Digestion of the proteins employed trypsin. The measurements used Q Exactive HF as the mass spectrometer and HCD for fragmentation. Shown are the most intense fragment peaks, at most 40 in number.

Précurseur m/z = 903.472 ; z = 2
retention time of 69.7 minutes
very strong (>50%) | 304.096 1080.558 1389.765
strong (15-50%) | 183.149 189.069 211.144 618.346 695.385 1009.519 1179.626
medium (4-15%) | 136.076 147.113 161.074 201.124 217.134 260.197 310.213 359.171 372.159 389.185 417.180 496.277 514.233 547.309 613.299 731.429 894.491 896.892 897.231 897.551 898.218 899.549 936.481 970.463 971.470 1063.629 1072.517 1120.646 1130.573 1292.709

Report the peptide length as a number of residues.
The peptide is 17 residues long.

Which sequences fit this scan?
GMDLPLVADYLASAELK
Estimated confidence: 99%

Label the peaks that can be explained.
y1: 147.113
y2: 260.197
y5: 547.309
y6: 618.346
y7: 731.429
y8: 894.491
y9: 1009.519
y10: 1080.558
y11: 1179.626
y12: 1292.709
y13: 1389.765
y13^2: 695.385
b2: 189.069
b3: 304.096
b4: 417.180
b5: 514.233
a2: 161.074
a4: 389.185
int(LP-CO): 183.149
int(LP): 211.144
int(PLV): 310.213
int(PLVAD): 496.277
immonium Y: 136.076

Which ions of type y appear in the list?
y1, y2, y5, y6, y7, y8, y9, y10, y11, y12 and y13.